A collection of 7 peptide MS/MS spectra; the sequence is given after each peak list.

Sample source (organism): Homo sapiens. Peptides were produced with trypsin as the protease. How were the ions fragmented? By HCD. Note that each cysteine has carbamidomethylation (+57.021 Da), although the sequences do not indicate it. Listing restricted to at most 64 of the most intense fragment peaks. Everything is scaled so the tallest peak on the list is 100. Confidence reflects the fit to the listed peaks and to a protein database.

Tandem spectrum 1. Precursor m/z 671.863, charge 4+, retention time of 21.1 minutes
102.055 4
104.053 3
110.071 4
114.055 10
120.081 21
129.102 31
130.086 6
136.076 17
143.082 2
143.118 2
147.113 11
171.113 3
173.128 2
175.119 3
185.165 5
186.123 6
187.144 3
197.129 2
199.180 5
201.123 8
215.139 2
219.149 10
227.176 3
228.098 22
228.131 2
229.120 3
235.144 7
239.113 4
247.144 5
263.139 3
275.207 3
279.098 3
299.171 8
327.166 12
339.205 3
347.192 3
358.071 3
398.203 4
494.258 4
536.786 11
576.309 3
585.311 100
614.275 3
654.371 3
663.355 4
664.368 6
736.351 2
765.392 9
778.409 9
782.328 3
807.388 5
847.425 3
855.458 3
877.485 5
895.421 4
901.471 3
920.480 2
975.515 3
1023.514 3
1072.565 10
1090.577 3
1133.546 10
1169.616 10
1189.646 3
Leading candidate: (ac)-ANVADTKLYDILGVPPGASENELKK (fairly high, 90%)
Formula: C119H194N30O40
Order not fixed by the main ion series: D5-T6, K7-L8, Y9-D10, G13-V14, G17-L23
Ions assigned: {"102.06": "imm E", "114.06": "b1", "129.10": "y1-H2O", "130.09": "y1-NH3", "136.08": "imm Y", "143.12": "internal VA-CO", "147.11": "y1", "171.11": "internal VA", "197.13": "internal VP", "199.18": "internal IL-CO", "201.12": "internal DI-CO", "227.18": "internal IL", "228.10": "b2", "229.12": "internal DI", "275.21": "y2", "279.10": "internal YD", "299.17": "a3", "327.17": "b3", "398.20": "b4", "536.79": "y10(2+)", "576.31": "y11-H2O(2+)", "585.31": "y11(2+)", "614.28": "b6", "663.36": "y13(2+)", "855.46": "b8", "901.47": "y8-NH3", "975.52": "y9", "1072.57": "y10", "1133.55": "b10", "1169.62": "y11"}

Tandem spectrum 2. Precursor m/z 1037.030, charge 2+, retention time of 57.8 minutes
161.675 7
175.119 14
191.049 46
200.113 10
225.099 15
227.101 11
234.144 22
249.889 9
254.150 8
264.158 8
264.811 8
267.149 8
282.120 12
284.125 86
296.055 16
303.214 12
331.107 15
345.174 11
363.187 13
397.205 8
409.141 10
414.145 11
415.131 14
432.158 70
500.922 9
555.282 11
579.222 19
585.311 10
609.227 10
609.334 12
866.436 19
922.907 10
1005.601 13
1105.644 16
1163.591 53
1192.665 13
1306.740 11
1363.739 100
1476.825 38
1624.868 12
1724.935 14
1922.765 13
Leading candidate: (carb)-M(ox)ASTFIGNSTAIQELFKR (fairly high, 90%)
Formula: C90H145N25O29S
Order not fixed by the main ion series: A2-S3, T4-F5, G7-N8, T10-F16
Ions assigned: {"175.12": "y1", "191.05": "b1", "303.21": "y2", "331.11": "b3-H2O", "432.16": "b4-H2O", "579.22": "b5-H2O", "1105.64": "y9", "1192.67": "y10", "1363.74": "y12", "1476.83": "y13", "1724.94": "y15"}

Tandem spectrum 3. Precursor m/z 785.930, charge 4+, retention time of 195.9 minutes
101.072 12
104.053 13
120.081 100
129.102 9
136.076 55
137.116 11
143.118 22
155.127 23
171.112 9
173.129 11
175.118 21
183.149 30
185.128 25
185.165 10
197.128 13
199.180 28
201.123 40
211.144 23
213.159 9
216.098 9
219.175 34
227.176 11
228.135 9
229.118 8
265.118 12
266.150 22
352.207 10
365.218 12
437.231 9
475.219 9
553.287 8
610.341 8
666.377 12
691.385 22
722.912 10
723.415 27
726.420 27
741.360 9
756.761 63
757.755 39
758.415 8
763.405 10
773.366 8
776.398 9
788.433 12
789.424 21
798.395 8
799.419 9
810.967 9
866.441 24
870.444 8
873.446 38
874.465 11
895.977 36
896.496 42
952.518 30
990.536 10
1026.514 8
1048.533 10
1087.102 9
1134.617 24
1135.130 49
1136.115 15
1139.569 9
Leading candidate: LPAFSPLM(ox)PPAVISQMLLLDNPHKEPIR (fairly high, 90%)
Formula: C144H234N36O38S2
Order not fixed by the main ion series: L1-P2, A3-L7, P9-V12, S14-Q15, N21-I27
Ions assigned: {"101.07": "imm Q", "104.05": "imm M", "120.08": "imm F", "175.12": "y1", "183.15": "a2", "211.14": "b2", "266.15": "internal PPA", "365.22": "internal PPAV", "553.29": "y9(2+)", "666.38": "y11(2+)", "722.91": "y12(2+)", "726.42": "b7", "756.76": "y20(3+)", "788.43": "y13(2+)", "873.45": "b8", "895.98": "y15(2+)", "952.52": "y16(2+)", "990.54": "y8", "1134.62": "y20(2+)"}

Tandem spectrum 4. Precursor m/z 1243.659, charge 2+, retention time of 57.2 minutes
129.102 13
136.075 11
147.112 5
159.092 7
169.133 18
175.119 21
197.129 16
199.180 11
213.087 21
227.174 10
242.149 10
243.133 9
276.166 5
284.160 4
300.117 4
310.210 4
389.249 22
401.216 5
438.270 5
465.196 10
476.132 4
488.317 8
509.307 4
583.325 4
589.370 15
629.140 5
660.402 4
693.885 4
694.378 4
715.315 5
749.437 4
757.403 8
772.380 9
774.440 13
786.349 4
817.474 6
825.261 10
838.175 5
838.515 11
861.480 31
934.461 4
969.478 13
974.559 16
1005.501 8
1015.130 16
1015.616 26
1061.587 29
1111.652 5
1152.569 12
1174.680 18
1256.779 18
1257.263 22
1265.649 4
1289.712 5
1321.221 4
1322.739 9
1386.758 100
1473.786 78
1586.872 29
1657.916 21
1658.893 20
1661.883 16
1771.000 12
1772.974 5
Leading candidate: (ac)-LCTWLLALSPDLSLSNATVLTR (fairly high, 90%)
Formula: C111H184N28O34S
Order not fixed by the main ion series: L1-L5
Ions assigned: {"159.09": "imm W", "175.12": "y1", "199.18": "internal LL-CO", "213.09": "internal PD", "227.17": "internal LL", "276.17": "y2", "300.12": "internal SPD", "389.25": "y3", "401.22": "internal TWL", "488.32": "y4", "589.37": "y5", "660.40": "y6", "693.89": "y13(2+)", "774.44": "y7", "861.48": "y8", "974.56": "y9", "1061.59": "y10", "1174.68": "y11", "1289.71": "y12", "1386.76": "y13", "1473.79": "y14", "1586.87": "y15", "1657.92": "y16", "1771.00": "y17"}

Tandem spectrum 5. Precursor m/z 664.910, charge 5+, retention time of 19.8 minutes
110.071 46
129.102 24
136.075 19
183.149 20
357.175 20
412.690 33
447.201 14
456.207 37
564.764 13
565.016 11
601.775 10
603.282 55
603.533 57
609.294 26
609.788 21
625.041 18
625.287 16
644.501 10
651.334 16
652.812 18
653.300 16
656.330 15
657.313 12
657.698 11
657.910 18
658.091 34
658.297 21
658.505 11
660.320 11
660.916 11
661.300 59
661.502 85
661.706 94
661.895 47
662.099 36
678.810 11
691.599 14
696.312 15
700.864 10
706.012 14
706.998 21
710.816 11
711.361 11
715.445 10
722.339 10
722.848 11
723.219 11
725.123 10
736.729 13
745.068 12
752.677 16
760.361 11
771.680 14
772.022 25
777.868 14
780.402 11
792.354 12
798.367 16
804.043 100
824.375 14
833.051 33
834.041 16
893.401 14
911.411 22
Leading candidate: GRHGSGSGQSPGHGQRGSGSGQSPSYGRHGSGSGR (fairly high, 90%)
Formula: C129H202N56O49
Order not fixed by the main ion series: G1-G8, G14-Q22, P24-R28, H29-R35
Ions assigned: {"110.07": "imm H", "136.08": "imm Y", "412.69": "b9(2+)", "447.20": "b10-H2O(2+)", "456.21": "b10(2+)", "601.78": "b13(2+)", "609.29": "y12(2+)", "652.81": "y13(2+)", "657.31": "y7", "661.30": "parent-H2O(5+)", "661.50": "parent-NH3(5+)", "661.71": "parent-NH3(5+)+i", "696.31": "b8", "707.00": "y22(3+)", "752.68": "y23(3+)", "771.68": "y24(3+)", "772.02": "y24(3+)+i", "792.35": "b17-NH3(2+)", "804.04": "y25(3+)", "824.38": "b9", "833.05": "y26(3+)", "893.40": "b10-H2O", "911.41": "b10"}

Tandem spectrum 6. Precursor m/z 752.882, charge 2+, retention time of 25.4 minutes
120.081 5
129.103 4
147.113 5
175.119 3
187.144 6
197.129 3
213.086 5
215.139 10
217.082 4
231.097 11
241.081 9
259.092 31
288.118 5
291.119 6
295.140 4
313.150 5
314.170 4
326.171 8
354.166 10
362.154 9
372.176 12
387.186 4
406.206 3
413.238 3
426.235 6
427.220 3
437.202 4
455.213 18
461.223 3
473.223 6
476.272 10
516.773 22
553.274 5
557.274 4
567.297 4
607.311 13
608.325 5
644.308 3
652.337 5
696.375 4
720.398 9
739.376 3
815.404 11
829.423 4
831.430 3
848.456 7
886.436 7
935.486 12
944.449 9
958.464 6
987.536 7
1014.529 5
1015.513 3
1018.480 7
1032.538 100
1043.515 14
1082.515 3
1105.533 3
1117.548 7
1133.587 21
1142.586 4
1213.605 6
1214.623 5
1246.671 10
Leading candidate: EQ(deam)LTPSQIMSLEK (high, 99%)
Formula: C64H109N15O24S
Order not fixed by the main ion series: E1-Q2, S10-E12
Ions assigned: {"129.10": "y1-H2O", "147.11": "y1", "187.14": "internal LT-CO", "197.13": "internal LT-H2O", "215.14": "internal LT", "231.10": "a2", "241.08": "b2-H2O", "259.09": "b2", "295.14": "internal PSQ-H2O", "313.15": "internal PSQ", "354.17": "b3-H2O", "372.18": "b3", "426.24": "internal PSQI", "455.21": "b4-H2O", "473.22": "b4", "476.27": "y4", "516.77": "y9(2+)", "557.27": "internal PSQIM", "567.30": "y10(2+)", "607.31": "y5", "644.31": "internal PSQIMS", "720.40": "y6", "831.43": "y7-NH3", "848.46": "y7", "935.49": "y8", "1014.53": "y9-H2O", "1015.51": "y9-NH3", "1032.54": "y9", "1133.59": "y10", "1246.67": "y11"}

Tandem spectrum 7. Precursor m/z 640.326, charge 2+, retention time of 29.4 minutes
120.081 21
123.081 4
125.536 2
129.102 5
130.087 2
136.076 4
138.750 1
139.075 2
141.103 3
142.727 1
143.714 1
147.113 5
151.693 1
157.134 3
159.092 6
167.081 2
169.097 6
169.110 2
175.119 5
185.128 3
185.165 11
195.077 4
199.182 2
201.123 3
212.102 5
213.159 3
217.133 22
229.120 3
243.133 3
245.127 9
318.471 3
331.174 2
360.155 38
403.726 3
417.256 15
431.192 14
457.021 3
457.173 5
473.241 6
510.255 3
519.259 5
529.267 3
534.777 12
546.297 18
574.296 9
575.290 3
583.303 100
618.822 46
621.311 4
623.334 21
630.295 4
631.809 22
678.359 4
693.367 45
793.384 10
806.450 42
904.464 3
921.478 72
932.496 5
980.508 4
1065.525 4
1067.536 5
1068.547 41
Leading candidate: (carb)-APFDLFENRK (high, 99%)
Formula: C58H86N16O17
Order not fixed by the main ion series: N8-R9
Ions assigned: {"120.08": "imm F", "129.10": "y1-H2O", "130.09": "y1-NH3", "147.11": "y1", "201.12": "internal DL-CO", "212.10": "b2", "217.13": "internal PF-CO", "229.12": "internal DL", "245.13": "internal PF", "331.17": "a3", "360.16": "internal PFD", "403.73": "y6(2+)", "417.26": "y3", "473.24": "internal PFDL", "529.27": "y4-NH3", "534.78": "y8(2+)", "546.30": "y4", "574.30": "y9-H2O(2+)", "583.30": "y9(2+)", "631.81": "parent-NH3(2+)", "693.37": "y5", "806.45": "y6", "921.48": "y7", "1068.55": "y8"}